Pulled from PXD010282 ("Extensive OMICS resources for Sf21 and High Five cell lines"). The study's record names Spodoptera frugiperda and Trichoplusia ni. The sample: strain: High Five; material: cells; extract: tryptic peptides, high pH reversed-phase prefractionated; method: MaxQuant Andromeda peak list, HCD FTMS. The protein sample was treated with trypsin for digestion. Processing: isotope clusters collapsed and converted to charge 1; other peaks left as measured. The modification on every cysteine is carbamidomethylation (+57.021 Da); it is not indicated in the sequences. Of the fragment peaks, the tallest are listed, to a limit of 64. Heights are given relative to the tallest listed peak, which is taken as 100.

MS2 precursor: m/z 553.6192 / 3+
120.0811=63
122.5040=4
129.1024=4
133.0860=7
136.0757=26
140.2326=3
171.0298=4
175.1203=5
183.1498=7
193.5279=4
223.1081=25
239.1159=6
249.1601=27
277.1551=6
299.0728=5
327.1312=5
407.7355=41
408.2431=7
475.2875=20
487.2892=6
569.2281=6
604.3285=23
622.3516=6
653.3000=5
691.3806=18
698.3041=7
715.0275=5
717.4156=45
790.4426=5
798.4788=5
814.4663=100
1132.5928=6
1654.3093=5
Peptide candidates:
1. IYSYGNFPLETNLK (almost certain)
Theoretical neutral mass: 1657.8352 Da
Precursor error: +0.4 ppm
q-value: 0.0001
Matched peaks:
y7 814.4663
Imm-F 120.0811
y6 717.4156
y7(2+) 407.7355
a2 249.1601
Imm-Y 136.0757
y5 604.3285
y4 475.2875
b6 698.3041
b2 277.1551
y10 1132.5928
y1-18 129.1024